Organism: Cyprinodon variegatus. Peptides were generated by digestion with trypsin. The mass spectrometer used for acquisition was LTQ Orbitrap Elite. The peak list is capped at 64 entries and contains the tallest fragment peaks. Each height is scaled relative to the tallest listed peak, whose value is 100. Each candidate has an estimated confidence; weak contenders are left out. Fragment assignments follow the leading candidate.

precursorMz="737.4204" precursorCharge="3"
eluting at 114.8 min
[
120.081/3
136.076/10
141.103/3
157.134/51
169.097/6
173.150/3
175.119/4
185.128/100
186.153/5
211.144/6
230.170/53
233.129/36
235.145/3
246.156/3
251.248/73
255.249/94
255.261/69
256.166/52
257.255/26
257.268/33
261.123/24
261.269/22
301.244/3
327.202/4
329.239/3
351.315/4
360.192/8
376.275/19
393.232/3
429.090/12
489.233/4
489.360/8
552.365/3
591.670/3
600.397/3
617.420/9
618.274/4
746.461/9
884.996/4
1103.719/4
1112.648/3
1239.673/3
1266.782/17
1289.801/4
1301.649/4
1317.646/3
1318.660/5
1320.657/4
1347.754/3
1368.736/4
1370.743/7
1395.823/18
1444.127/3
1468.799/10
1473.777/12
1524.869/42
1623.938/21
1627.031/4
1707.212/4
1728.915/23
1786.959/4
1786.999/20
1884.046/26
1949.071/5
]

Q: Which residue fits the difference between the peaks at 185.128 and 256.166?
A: The gap equals 71.038 and corresponds to alanine (A), which has a residue mass of 71.037.

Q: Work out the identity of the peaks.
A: 376.275 -> y1 +K[TMT6plex] | 489.360 -> y2 +L | 617.420 -> y3 +Q | 746.461 -> y4 +E | 1103.719 -> y5 +K[TMT6plex] | 552.365 -> y5^2 | 1266.782 -> y6 +Y | 1395.823 -> y7 +E | 1524.869 -> y8 +E | 1623.938 -> y9 +V | 1786.999 -> y10 +Y | 1884.046 -> y11 +P | 185.128 -> b2 +AL | 256.166 -> b3 +A | 327.202 -> b4 +A | 600.397 -> y3-NH3 | 884.996 -> y10-H2O^2 | 157.134 -> a2 | 141.103 -> AP-CO internal | 169.097 -> AP internal | 233.129 -> PY-CO internal | 261.123 -> PY internal | 360.192 -> PYV internal | 489.233 -> PYVE internal | 618.274 -> PYVEE internal | 136.076 -> Y immonium | 230.170 -> tag ion

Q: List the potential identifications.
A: ALAAPYVEEYK[TMT6plex]EQLK[TMT6plex]
How sure: 99%